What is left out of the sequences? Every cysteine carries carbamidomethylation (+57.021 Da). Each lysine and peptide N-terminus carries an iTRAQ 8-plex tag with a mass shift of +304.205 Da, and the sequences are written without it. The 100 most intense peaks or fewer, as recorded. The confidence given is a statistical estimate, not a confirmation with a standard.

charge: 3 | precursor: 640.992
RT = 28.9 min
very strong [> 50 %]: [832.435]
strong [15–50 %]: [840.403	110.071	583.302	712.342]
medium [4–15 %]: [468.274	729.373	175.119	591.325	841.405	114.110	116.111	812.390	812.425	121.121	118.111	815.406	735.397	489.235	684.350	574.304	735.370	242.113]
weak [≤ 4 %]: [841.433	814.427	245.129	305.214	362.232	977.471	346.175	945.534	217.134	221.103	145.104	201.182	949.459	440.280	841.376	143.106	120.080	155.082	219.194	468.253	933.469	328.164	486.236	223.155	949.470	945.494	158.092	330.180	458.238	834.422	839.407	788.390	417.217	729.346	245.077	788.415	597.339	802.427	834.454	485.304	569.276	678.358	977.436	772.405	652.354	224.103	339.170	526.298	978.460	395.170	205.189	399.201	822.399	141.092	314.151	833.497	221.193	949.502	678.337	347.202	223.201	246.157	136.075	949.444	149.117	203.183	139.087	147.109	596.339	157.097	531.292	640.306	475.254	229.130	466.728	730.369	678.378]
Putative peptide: YNEQHIPGSPFTAR (highly likely)
Modified residues: only the fixed ones
Formula: C79[13C]7H129N24[15N]O25
Precursor neutral mass: 1919.954 Da
Residues whose order the peaks leave open: N2-Q4, H5-I6, P10-F11
Peak assignments:
ion	m/z
y1+ +R	175.119
y2+ +A	246.157
y3+ +T	347.202
y5+ +PF	591.325
y6+ +S	678.358
y7+ +G	735.370
y8+ +P	832.435
b1+ +Y	468.274
b4+ +NEQ	839.407
y1-NH3+	158.092
y2-NH3+	229.130
y3-NH3+	330.180
y5-NH3+	574.304
y8-H2O+	814.427
y8-NH3+	815.406
b4-NH3+	822.399
a1+	440.280
int. PG	155.082
int. PF-CO	217.134
int. PGS-H2O	224.103
int. PGS	242.113
int. PF	245.129
int. PFT-H2O	328.164
int. PFT	346.175
int. EQH	395.170
int. PGSPF	486.236
imm H	110.071
imm Y	136.075
cleaved tag	305.214
reporter ion	114.110
reporter ion	116.111
reporter ion	118.111
reporter ion	121.121

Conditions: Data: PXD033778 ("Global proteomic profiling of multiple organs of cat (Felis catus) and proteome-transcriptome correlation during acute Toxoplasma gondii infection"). Organism(s): Felis catus. Recorded for this sample: time: 7 days post-infection. Cleavage enzyme: trypsin. Recorded on TripleTOF 5600.